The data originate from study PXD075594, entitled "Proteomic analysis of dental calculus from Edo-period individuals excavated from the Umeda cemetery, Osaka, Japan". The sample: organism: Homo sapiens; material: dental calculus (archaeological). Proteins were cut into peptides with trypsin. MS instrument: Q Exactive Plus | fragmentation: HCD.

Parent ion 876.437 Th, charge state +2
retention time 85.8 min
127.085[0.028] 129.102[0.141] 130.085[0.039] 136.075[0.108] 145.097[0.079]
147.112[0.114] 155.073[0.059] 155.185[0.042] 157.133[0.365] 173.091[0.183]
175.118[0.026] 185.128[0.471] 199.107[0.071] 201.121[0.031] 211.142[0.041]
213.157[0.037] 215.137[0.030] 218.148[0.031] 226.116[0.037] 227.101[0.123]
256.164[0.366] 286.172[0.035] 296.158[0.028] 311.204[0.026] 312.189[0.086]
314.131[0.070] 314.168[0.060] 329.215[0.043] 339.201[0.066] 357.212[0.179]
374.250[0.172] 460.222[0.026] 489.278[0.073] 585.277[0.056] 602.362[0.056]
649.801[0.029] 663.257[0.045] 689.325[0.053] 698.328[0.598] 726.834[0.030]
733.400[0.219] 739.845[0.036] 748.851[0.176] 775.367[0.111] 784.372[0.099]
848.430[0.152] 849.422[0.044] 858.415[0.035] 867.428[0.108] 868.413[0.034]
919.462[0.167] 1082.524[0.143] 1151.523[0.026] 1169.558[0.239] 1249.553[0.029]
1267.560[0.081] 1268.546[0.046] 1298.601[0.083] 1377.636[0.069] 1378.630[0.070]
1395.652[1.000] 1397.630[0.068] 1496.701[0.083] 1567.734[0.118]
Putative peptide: AIATPESYADMLDRAK (about even, 50%) / AIATPESYADMIDRAK (about even, 50%)
Leucine and isoleucine cannot be told apart here.
What each peak is (first sequence):
127.085[0.028](?) 129.102[0.141](y1-H2O) 130.085[0.039](y1-NH3) 136.075[0.108](imm. Y) 145.097[0.079](internal-AT-CO)
147.112[0.114](y1) 155.073[0.059](?) 155.185[0.042](?) 157.133[0.365](a2) 173.091[0.183](internal-AT)
175.118[0.026](?) 185.128[0.471](b2) 199.107[0.071](internal-TP) 201.121[0.031](y2-NH3) 211.142[0.041](?)
213.157[0.037](?) 215.137[0.030](?) 218.148[0.031](y2) 226.116[0.037](?) 227.101[0.123](internal-PE)
256.164[0.366](b3) 286.172[0.035](internal-IAT) 296.158[0.028](?) 311.204[0.026](?) 312.189[0.086](?)
314.131[0.070](internal-PES) 314.168[0.060](?) 329.215[0.043](a4) 339.201[0.066](b4-H2O) 357.212[0.179](b4)
374.250[0.172](y3) 460.222[0.026](?) 489.278[0.073](y4) 585.277[0.056](y10++) 602.362[0.056](y5)
649.801[0.029](y11++) 663.257[0.045](internal-PESYAD) 689.325[0.053](y12-H2O++) 698.328[0.598](y12++) 726.834[0.030](?)
733.400[0.219](y6) 739.845[0.036](y13-H2O++) 748.851[0.176](y13++) 775.367[0.111](y14-H2O++) 784.372[0.099](y14++)
848.430[0.152](y7) 849.422[0.044](?) 858.415[0.035](?) 867.428[0.108](parent-H2O++) 868.413[0.034](?)
919.462[0.167](y8) 1082.524[0.143](y9) 1151.523[0.026](?) 1169.558[0.239](y10) 1249.553[0.029](?)
1267.560[0.081](?) 1268.546[0.046](?) 1298.601[0.083](y11) 1377.636[0.069](y12-H2O) 1378.630[0.070](b13)
1395.652[1.000](y12) 1397.630[0.068](?) 1496.701[0.083](y13) 1567.734[0.118](y14)